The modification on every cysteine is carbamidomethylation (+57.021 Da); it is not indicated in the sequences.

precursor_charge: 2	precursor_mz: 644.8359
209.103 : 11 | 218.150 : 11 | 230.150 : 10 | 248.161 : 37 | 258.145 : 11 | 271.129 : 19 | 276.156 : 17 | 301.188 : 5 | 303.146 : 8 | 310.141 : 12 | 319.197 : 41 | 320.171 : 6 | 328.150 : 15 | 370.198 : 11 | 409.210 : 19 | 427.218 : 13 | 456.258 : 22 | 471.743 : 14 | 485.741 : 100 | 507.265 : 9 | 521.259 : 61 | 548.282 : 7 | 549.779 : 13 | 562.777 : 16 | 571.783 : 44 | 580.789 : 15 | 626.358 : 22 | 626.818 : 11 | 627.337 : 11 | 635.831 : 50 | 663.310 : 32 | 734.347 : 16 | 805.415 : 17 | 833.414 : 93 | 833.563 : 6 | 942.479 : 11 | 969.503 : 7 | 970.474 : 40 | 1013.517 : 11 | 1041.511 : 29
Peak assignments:
b8²⁺	485.741
b7	833.414
b9²⁺	521.259
precursor-H2O²⁺	635.831
b10²⁺	571.783
y3	319.197
b8	970.474
y2	248.161
b5	663.310
b9	1041.511
y6	626.358
y4	456.258
a7	805.415
b6	734.347
b10-H2O²⁺	562.777
int HA	209.103
a8	942.479
a9	1013.517
y2-H2O	230.150
b2-NH3	303.146
b4	548.282
y9	969.503
b2	320.171
y3-H2O	301.188
Interpretation: YRVEDAVHATK (high)
Mods: none
Theoretical neutral mass: 1287.6571 Da
Explained intensity: 77%
Cleavages seen: 8 of 10
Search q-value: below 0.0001
Protein match: Chaperonin GroEL (groEL, O67943)
Residues: 394-404
Species: Aquifex aeolicus
Neutral mass: 1287.657 Da
Order not shown by the fragments: Y1-R2, V3-E4

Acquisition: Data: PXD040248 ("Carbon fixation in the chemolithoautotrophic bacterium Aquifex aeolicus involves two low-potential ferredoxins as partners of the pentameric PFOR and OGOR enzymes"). The biological material was derived from Aquifex aeolicus. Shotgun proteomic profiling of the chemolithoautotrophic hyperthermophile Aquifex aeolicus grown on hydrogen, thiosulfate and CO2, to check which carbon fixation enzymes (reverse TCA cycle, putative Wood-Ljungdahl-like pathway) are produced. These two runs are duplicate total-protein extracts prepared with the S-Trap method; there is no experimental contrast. Experimental condition: strain: VF5; material: cells; medium: SME mineral medium with thiosulfate under H2/CO2; time: late exponential phase; extract: total protein extract (5% SDS), S-Trap digestion. The proteins had been digested by trypsin. MS/MS on Q Exactive, fragmentation by HCD.